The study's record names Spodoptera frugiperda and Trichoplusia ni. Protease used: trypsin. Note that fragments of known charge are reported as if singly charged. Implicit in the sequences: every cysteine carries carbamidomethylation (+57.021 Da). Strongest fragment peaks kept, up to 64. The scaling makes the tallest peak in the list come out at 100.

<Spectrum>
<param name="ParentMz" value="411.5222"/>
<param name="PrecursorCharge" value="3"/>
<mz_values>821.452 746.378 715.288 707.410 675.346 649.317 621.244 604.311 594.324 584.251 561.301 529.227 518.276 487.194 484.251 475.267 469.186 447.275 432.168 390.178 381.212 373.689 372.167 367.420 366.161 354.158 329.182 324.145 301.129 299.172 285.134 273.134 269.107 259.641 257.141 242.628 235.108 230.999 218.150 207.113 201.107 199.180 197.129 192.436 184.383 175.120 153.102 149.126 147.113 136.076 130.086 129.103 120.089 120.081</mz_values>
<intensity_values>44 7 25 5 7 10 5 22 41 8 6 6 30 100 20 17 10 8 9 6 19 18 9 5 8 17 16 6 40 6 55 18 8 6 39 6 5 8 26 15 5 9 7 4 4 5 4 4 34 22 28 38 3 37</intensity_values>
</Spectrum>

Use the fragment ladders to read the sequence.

For precursor m/z 411.5222 and charge 3+: neutral mass 1231.545 Da.

y series, reading in from the C-terminus, initial value water plus a proton (19.018):
y1 147.113: +128.095 = K
y2 218.150: +71.037 = A
y3 381.212: +163.062 = Y
y4 518.276: +137.064 = H
y5 649.317: +131.041 = M
y6 746.378: +97.061 = P
Between the last y ion and the whole peptide (MH+): 486.17 = an unassigned stretch

b ions, from the N-terminus, starting at a proton (1.007):
b2 285.134: +284.127 = a gap, perhaps F + H
b3 372.167: +87.033 = S
b4 487.194: +115.027 = D
b5 584.251: +97.057 = P
b6 715.288: +131.037 = M

So far the sequence reads [284.127]SDPMHYAK, with masses in place of the unread parts.

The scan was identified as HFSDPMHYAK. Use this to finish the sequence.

The gap of 284.127 is HF, calculated 284.127.
Total: 1231.544 Da calculated, 1231.545 Da from the precursor.

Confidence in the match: near certain, 99%
Peak identities:
immonium F: 120.081
y1-H2O: 129.103
y1-NH3: 130.086
immonium Y: 136.076
y1: 147.113
int(FS-CO): 207.113
y2: 218.150
int(FS): 235.108
a2: 257.141
y4^2: 259.641
int(MH): 269.107
int(HY-CO): 273.134
b2: 285.134
int(HY): 301.129
b3-H2O: 354.158
int(PMH): 366.161
b3: 372.167
y6^2: 373.689
y3: 381.212
int(MHY): 432.168
b4-H2O: 469.186
b4: 487.194
y4: 518.276
int(PMHY): 529.227
b5: 584.251
y5: 649.317
b6: 715.288
y6: 746.378